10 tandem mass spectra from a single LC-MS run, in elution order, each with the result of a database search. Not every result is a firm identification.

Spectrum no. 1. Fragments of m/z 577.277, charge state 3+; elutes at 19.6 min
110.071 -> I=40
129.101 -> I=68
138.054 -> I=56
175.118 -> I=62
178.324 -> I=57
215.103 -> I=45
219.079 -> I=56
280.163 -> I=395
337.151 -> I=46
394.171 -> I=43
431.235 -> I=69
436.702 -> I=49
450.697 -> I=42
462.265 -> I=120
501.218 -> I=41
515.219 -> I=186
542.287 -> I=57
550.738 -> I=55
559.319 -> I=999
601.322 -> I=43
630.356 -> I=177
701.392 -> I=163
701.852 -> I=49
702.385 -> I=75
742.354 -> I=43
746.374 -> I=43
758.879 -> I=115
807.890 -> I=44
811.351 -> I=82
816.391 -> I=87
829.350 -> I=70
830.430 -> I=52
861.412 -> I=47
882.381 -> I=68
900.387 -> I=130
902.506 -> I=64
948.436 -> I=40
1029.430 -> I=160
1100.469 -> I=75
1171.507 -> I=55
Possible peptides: unknown

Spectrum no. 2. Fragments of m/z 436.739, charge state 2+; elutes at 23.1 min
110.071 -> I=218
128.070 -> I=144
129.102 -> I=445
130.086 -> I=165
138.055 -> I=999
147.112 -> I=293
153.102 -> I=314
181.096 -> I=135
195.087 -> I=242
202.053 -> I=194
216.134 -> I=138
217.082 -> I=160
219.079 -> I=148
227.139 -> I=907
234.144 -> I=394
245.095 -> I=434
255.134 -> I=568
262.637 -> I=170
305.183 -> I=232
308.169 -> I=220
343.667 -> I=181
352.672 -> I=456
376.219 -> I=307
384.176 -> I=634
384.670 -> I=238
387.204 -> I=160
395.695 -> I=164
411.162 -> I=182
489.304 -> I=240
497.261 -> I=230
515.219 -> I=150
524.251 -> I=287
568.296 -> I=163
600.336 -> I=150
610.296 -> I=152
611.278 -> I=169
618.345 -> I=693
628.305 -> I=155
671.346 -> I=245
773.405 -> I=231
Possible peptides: no peptide assigned

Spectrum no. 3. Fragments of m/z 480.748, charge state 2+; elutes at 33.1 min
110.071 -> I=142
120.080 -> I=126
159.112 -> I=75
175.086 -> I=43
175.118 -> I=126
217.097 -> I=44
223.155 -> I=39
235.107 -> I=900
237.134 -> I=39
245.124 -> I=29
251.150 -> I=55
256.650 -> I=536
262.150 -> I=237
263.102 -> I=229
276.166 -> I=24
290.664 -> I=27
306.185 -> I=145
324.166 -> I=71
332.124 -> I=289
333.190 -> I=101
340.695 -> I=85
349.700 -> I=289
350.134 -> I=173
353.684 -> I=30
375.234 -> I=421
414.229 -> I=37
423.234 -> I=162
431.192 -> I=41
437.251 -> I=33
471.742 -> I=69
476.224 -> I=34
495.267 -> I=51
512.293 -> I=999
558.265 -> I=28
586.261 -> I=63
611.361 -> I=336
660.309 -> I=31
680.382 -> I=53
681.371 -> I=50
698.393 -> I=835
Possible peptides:
* DFSVHISR 0.99
Modifications: none
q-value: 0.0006
Termini: one end was not made by the enzyme
Peak identities: 512.293 y4, 235.107 a2, 698.393 y6, 256.650 y4++, 375.234 y3, 611.361 y5, 332.124 b3-H2O, 349.700 y6++, 262.150 y2, 263.102 b2, 350.134 b3, 423.234 y7++, 306.185 y5++, 110.071 imm(H), 120.080 imm(F), 175.118 y1, 340.695 y6-H2O++, 324.166 int(SVH), 471.742 parent-H2O++, 586.261 b5, 251.150 int(HI), 680.382 y6-H2O, 495.267 y4-NH3, 681.371 y6-NH3, 431.192 b4-H2O, 237.134 int(VH), 223.155 int(HI-CO), 414.229 y7-H2O++, 437.251 int(SVHI), 245.124 y2-NH3, 558.265 a5

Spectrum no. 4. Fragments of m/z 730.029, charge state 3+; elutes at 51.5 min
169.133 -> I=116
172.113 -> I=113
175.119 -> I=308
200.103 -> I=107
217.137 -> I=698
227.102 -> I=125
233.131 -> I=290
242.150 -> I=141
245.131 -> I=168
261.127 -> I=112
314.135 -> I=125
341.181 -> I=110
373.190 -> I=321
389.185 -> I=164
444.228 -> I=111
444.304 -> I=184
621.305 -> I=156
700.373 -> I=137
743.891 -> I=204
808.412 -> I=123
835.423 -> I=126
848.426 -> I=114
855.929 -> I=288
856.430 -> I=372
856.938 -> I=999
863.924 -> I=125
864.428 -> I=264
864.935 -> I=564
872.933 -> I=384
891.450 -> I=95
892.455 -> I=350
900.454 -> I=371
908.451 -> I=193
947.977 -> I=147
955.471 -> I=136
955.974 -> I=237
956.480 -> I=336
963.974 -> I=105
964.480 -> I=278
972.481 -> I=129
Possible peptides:
* M(+15.99)LQAP(+15.99)ESVLAEHYQDLRR 0.40
Peak identities: 864.935 y14++, 856.430 y14-NH3++, 900.454 y15++, 956.480 y16-NH3++ isotope, 175.119 y1, 233.131 a2, 855.929 y14-H2O++, 964.480 y16++, 955.974 y16-NH3++, 743.891 y12++, 444.304 y3, 389.185 b3, 242.150 int(LQ), 700.373 y11++, 955.471 y16-H2O++, 314.135 int(AP(+15.99)E), 808.412 y13++, 261.127 b2, 200.103 int(QA), 891.450 y15-H2O++

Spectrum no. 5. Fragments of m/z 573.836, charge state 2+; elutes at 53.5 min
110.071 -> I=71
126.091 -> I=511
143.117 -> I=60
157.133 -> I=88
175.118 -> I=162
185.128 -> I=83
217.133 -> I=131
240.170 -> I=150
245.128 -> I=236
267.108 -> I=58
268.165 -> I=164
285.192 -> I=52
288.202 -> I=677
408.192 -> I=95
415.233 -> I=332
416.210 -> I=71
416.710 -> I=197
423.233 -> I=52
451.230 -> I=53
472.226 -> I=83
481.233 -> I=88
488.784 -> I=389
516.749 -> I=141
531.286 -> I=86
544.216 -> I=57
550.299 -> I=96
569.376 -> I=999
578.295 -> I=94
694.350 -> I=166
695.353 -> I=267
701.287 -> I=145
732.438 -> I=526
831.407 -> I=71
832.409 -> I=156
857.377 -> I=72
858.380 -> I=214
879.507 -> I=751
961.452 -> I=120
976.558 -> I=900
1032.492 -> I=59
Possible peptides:
* (+42.01)-KPFYPALIR 0.90
Modifications: acetylation on the N-terminus
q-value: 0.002
Peak identities: 569.376 y5, 976.558 y8, 879.507 y7, 288.202 y2, 732.438 y6, 488.784 y8++, 415.233 b3, 245.128 int(PF), 268.165 b2, 175.118 y1, 240.170 a2, 217.133 int(PF-CO), 550.299 a4, 408.192 int(PFY), 578.295 b4, 157.133 int(AL-CO), 185.128 int(AL), 143.117 a1, 285.192 y5++

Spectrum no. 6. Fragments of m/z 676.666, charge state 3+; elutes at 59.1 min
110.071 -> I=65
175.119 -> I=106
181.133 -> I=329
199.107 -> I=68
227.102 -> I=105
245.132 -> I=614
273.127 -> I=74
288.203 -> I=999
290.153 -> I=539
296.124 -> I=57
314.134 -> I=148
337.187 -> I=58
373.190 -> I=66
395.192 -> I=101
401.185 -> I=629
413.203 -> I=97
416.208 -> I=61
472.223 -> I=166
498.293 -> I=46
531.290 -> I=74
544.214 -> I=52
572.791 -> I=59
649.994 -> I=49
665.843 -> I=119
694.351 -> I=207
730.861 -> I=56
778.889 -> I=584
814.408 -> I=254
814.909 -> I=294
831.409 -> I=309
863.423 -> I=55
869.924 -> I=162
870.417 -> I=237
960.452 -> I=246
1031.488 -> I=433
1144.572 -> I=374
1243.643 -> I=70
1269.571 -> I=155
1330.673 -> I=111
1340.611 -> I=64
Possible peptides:
* (+27.99)-MLQAPESVLAEHYQDLR 0.85
Modifications: formylation on the N-terminus
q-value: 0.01
Peak identities: 288.203 y2, 401.185 b3, 245.132 a2, 778.889 y13++, 1031.488 y8, 1144.572 y9, 831.409 y6, 814.909 y14++ isotope, 814.408 y14++, 960.452 y7, 694.351 y5, 472.223 b4, 869.924 y15-NH3++, 314.134 int(PES), 665.843 y11++, 1330.673 y11, 175.119 y1, 227.102 int(PE), 413.203 int(PESV), 531.290 y4, 273.127 b2, 1243.643 y10, 199.107 int(PE-CO), 373.190 a3, 110.071 imm(H), 416.208 y6++, 572.791 y9++, 296.124 int(PES-H2O), 544.214 int(HYQD)

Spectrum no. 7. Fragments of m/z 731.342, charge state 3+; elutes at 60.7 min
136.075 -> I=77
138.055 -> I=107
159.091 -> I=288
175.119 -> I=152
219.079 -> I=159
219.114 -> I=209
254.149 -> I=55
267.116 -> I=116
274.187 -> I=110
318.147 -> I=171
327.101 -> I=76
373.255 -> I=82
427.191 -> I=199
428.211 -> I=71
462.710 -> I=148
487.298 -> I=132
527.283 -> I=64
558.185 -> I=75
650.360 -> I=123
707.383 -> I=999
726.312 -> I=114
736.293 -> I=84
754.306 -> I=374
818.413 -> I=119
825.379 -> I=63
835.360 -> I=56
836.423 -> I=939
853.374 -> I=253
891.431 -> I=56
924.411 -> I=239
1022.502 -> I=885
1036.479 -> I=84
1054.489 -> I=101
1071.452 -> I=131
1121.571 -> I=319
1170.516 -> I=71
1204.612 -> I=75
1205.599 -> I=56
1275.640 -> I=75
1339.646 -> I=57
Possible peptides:
* YM(+31.99)SSGPVVAM(+15.99)VWEGYNVVR 0.85
Modifications: dioxidation on M2 and oxidation on M10
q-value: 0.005
Peak identities: 707.383 y6, 836.423 y7, 1022.502 y8, 754.306 b7, 1121.571 y9, 159.091 imm(W), 853.374 b8, 924.411 b9, 318.147 int(VAM(+15.99)), 219.079 int(AM(+15.99)), 175.119 y1, 487.298 y4, 1071.452 b10, 650.360 y5, 818.413 y7-H2O, 726.312 a7, 274.187 y2, 736.293 b7-H2O, 373.255 y3, 136.075 imm(Y), 327.101 b2, 1275.640 y11-CH4SO, 1204.612 y10-CH4SO, 558.185 b5, 1170.516 b11, 825.379 a8, 1339.646 y11, 835.360 b8-H2O, 254.149 int(GPV)

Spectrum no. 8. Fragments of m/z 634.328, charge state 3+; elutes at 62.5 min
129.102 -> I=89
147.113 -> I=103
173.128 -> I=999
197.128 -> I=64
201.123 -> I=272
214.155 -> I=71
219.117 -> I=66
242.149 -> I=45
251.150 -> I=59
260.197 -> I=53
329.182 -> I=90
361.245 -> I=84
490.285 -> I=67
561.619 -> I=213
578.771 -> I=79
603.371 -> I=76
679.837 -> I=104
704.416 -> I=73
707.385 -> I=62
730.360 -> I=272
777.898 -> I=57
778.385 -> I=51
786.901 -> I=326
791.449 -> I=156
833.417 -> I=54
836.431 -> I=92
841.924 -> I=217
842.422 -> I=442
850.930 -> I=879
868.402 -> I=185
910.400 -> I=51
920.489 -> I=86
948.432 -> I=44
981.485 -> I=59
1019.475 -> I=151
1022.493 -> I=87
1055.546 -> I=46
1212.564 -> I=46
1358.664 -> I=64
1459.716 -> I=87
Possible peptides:
* TVQLTSSELESTLETLK and a sodium ion in place of a proton (+21.982 Da), position not fixed by the fragments 0.90
Peak identities: 173.128 a2, 850.930 y15++, 842.422 y15-NH3++, 786.901 y14++, 730.360 y13++, 201.123 b2, 841.924 y15-H2O++, 868.402 b8, 791.449 y7, 679.837 y12++, 147.113 y1, 329.182 b3, 129.102 y1-H2O, 1459.716 y13, 920.489 y8, 361.245 y3, 603.371 y5, 704.416 y6, 214.155 int(QL-CO), 490.285 y4, 1358.664 y12, 981.485 b9, 777.898 y14-H2O++, 260.197 y2, 778.385 y14-NH3++, 242.149 int(QL)

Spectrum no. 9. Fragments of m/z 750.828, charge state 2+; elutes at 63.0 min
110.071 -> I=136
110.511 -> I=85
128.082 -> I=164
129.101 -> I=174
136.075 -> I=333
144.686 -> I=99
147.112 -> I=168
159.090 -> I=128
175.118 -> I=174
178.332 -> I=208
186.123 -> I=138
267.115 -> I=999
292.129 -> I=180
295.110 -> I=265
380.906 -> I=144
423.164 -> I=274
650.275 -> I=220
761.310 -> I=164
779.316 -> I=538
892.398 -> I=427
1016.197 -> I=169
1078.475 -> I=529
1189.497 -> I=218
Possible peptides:
* MYQWIEQDMEK 0.99
Modifications: none
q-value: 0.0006
Termini: one end was not made by the enzyme
Peak identities: 267.115 a2, 779.316 y6, 1078.475 y8, 892.398 y7, 136.075 imm(Y), 423.164 b3, 295.110 b2, 650.275 y5, 1189.497 y9-NH3, 129.101 y1-H2O, 147.112 y1, 761.310 y6-H2O, 159.090 imm(W)

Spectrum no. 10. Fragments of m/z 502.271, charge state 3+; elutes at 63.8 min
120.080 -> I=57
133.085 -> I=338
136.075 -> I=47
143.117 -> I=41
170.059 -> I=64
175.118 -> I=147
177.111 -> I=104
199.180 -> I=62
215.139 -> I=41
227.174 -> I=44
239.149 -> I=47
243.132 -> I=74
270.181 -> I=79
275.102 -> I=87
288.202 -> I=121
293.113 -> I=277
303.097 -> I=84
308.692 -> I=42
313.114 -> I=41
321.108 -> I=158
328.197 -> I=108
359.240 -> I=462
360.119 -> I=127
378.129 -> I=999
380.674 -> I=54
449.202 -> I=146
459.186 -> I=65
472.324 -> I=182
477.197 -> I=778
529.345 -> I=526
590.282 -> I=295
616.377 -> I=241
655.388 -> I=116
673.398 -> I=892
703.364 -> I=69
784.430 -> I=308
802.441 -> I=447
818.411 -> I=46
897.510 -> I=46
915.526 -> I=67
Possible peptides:
* (+42.01)-DYGVLLEGSGLALR 0.80
Peak identities: 378.129 b3, 673.398 y7, 477.197 b4, 529.345 y5, 359.240 y3, 802.441 y8, 784.430 y8-H2O, 590.282 b5, 293.113 a2, 616.377 y6, 472.324 y4, 321.108 b2, 175.118 y1, 449.202 a4, 360.119 b3-H2O, 288.202 y2, 655.388 y7-H2O, 328.197 y7-H2O++, 303.097 b2-H2O, 270.181 int(GVL), 243.132 int(LE), 703.364 b6, 915.526 y9, 459.186 b4-H2O, 199.180 int(LL-CO), 136.075 imm(Y), 897.510 y9-H2O, 227.174 int(LL), 308.692 y6++, 215.139 int(LE-CO)

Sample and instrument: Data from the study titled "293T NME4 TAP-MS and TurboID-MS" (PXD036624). The sample is from Homo sapiens. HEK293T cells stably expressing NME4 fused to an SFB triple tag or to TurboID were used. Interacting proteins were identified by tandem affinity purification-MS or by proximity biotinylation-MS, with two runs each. enzyme=trypsin. Acquisition: HCD on Q Exactive HF.